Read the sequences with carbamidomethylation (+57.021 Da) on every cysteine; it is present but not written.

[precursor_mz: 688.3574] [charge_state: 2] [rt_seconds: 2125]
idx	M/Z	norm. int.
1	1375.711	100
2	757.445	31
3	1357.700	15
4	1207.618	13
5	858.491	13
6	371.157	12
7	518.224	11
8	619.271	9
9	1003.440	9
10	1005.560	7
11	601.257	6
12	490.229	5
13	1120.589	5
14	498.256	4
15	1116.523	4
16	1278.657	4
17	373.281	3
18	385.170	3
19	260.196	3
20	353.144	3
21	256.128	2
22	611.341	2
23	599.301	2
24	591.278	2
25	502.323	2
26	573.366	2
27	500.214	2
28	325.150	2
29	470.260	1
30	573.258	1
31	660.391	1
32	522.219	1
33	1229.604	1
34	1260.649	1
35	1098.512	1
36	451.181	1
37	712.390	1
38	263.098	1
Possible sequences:
- PASDFTPSAEIIK, firm, 99%
Modifications: none | Elemental formula: C62H98N14O21 | Calculated monoisotopic mass: 1374.7031 Da | Error: -2.1 ppm | Explained intensity: 91% | Backbone bonds with an ion: 12 of 12 | Protein: Aminopeptidase (CCNA_02933, A0A0H3CBT6) | Position in protein: 45-57 | Protein's organism: Caulobacter vibrioides | Neutral mass: 1374.700 Da | Specificity: one end was not made by the enzyme
Fragment annotation:
256.128 b3
260.196 y2
353.144 b4-H2O
371.157 b4
373.281 y3
385.170 int PSAE
451.181 int SDFT
490.229 a5
498.256 int PSAEI
500.214 b5-H2O
502.323 y4
518.224 b5
573.366 y5
591.278 a6
601.257 b6-H2O
611.341 int PSAEII
619.271 b6
660.391 y6
757.445 y7
858.491 y8
1003.440 b10
1005.560 y9
1098.512 b11-H2O
1116.523 b11
1120.589 y10
1207.618 y11
1229.604 b12
1260.649 y12-H2O
1278.657 y12
1375.711 precursor

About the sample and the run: Sample organism: Caulobacter vibrioides NA1000. The sample: strain: NA1000; material: whole cells. Proteins were subjected to digestion with trypsin. MS instrument: timsTOF Pro.